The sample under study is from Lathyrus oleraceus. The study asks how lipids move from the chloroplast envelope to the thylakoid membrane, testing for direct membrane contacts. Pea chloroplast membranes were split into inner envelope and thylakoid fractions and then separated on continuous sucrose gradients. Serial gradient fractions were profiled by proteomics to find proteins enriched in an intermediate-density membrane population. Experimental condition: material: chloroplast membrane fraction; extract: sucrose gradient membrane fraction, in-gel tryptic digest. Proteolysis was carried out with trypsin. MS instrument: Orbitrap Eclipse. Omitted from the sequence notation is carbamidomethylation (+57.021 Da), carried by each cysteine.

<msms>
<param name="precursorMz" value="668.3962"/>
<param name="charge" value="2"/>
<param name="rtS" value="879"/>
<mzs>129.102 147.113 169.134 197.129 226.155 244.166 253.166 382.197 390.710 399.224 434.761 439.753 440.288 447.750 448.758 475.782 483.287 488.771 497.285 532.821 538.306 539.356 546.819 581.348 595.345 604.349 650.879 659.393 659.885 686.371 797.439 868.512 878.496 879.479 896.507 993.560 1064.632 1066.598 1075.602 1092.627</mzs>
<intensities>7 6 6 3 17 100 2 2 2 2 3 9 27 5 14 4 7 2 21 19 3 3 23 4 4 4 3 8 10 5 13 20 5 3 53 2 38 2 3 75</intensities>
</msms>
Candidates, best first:
* LRGNNNKVPVPK: high, 99%
Molecular formula: C58H102N20O16
Precursor error: -0.3 ppm
Matched intensity: 90%
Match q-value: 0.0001
From protein: Uncharacterized protein (KIW84_024496, A0A9D5B7S8)
Protein's organism: Pisum sativum
Neutral mass: 1334.778 Da
Peak assignments:
129.102 y1-H2O+
147.113 y1+
169.134 VP-CO internal
197.129 VP internal
226.155 y2-H2O+
244.166 y2+
253.166 b2-NH3+
390.710 b7-NH3++
399.224 b7++
439.753 b8-H2O++
440.288 y4+
448.758 b8++
488.771 b9-NH3++
497.285 b9++
538.306 b10-NH3++
539.356 y5+
546.819 b10++
595.345 b11++
659.393 precursor-H2O++
659.885 precursor-NH3++
797.439 b7+
868.512 a8+
878.496 b8-H2O+
879.479 b8-NH3+
896.507 b8+
993.560 b9+
1064.632 a10+
1066.598 y10+
1075.602 b10-NH3+
1092.627 b10+